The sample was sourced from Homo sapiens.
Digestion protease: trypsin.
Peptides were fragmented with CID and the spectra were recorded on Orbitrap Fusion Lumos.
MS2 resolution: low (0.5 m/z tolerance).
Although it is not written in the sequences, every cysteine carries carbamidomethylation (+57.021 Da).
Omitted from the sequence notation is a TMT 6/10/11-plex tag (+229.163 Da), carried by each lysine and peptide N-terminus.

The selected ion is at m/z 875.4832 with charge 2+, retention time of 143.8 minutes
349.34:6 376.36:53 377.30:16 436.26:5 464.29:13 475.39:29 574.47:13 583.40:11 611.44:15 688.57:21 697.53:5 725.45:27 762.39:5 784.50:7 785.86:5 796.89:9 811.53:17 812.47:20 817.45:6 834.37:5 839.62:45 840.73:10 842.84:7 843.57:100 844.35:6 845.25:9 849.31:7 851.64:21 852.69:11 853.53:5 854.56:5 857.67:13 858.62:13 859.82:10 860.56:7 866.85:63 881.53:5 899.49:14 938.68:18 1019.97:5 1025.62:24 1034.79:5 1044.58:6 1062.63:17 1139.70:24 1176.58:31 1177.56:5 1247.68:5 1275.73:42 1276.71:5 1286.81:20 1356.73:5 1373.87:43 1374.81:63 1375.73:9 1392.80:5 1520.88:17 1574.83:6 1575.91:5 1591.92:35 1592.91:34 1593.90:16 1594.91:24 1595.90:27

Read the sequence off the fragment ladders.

With m/z 875.4832 and charge 2+, the precursor has a neutral mass of 1748.952 Da.

y ions in order from the C-terminus, measured from water plus a proton (19.018):
y1 376.36: +357.34 = K(+229.16)
y2 475.39: +99.03 = V
y3 574.47: +99.08 = V
y4 688.57: +114.10 = N
y5 851.64: +163.07 = Y
y6 938.68: +87.04 = S
y7 1025.62: +86.94 = S
y8 1139.70: +114.08 = N
y9 1286.81: +147.11 = F
y10 1373.87: +87.06 = S
Spacing between the final y ion and MH+: 376.09 = F with the terminal +229.16

In the b series, reading runs from the N-terminus and begins at a proton (1.007):
b1 377.30: +376.29 = F with the terminal +229.16
b2 464.29: +86.99 = S
b3 611.44: +147.15 = F
b4 725.45: +114.01 = N
b5 812.47: +87.02 = S
b6 899.49: +87.02 = S
b7 1062.63: +163.14 = Y
b8 1176.58: +113.95 = N
b9 1275.73: +99.15 = V
b10 1374.81: +99.08 = V
Step from the last b ion to MH+ less water: 357.14 = K(+229.16)

Record: peptide FSFNSSYNVVK, matched; mass 1748.950 Da, calculated.

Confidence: 99%
Matched peaks: 376.36 is y1+ +K, 475.39 is y2+ +V, 574.47 is y3+ +V, 688.57 is y4+ +N, 851.64 is y5+ +Y, 938.68 is y6+ +S, 1025.62 is y7+ +S, 1139.70 is y8+ +N, 1286.81 is y9+ +F, 1373.87 is y10+ +S, 377.30 is b1+ +F, 464.29 is b2+ +S, 611.44 is b3+ +F, 725.45 is b4+ +N, 812.47 is b5+ +S, 899.49 is b6+ +S, 1062.63 is b7+ +Y, 1176.58 is b8+ +N, 1275.73 is b9+ +V, 1374.81 is b10+ +V, 881.53 is b6-H2O+, 1044.58 is b7-H2O+, 349.34 is a1+, 436.26 is a2+, 583.40 is a3+, 697.53 is a4+, 784.50 is a5+, 1247.68 is a9+, 866.85 is precursor-H2O++, 852.69 is y5+ 13C, 1177.56 is b8+ 13C, 1276.71 is b9+ 13C, 1375.73 is b10+ 13C